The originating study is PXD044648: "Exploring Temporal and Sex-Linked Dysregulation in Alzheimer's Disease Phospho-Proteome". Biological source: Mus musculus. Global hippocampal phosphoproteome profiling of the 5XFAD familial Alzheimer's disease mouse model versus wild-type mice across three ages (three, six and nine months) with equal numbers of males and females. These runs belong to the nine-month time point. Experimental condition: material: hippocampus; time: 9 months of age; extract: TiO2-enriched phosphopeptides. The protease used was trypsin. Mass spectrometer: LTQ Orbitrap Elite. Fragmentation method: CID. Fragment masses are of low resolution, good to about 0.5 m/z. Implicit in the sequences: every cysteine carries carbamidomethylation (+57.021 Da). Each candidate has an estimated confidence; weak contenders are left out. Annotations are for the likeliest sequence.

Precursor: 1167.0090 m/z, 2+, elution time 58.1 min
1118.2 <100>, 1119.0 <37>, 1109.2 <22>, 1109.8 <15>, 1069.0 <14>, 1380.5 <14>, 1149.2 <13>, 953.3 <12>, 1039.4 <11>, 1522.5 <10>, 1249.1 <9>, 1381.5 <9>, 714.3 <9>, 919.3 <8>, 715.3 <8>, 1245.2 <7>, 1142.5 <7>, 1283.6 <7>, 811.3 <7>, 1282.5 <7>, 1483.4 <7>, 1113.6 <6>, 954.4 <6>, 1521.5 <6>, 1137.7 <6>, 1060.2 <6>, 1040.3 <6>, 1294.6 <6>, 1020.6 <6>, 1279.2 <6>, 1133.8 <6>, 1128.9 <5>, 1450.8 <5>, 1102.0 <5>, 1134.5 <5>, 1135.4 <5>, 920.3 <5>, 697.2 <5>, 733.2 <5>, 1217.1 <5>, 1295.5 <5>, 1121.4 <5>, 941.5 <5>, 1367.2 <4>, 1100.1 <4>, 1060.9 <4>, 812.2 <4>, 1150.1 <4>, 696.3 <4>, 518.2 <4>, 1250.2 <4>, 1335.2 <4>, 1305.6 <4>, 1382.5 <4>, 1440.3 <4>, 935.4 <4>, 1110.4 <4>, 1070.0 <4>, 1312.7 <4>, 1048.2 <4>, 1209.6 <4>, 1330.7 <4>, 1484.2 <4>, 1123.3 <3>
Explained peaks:
* 518.2 = y4
* 697.2 = y6-NH3
* 714.3 = y6
* 811.3 = b8
* 812.2 = b8 isotope
* 941.5 = y9-H3PO4
* 953.3 = b10
* 954.4 = b10 isotope
* 1039.4 = y9
* 1069.0 = y20²⁺
* 1118.2 = p-H3PO4²⁺
* 1282.5 = y12-H3PO4
* 1283.6 = y11
* 1294.6 = b13
* 1295.5 = b13 isotope
* 1380.5 = y12
* 1521.5 = b16-H3PO4
* 1522.5 = y14
Candidate: PVGPVMDDAAPEDSAS(+79.97)PVSQQR
Reliability: 0.90
Not ruled out: PVGPVMDDAAPEDS(+79.97)ASPVSQQR, probability 0.05
Chemical formula: C93H150N27O39PS | Theoretical neutral mass: 2332.0043 Da | Share of listed intensity explained: 43% | Bonds covered: 7 of 21 | Residues the ladder does not order: P1-V2, G3-D8, E12-D13, S14-S16, P17-V18, S19-R22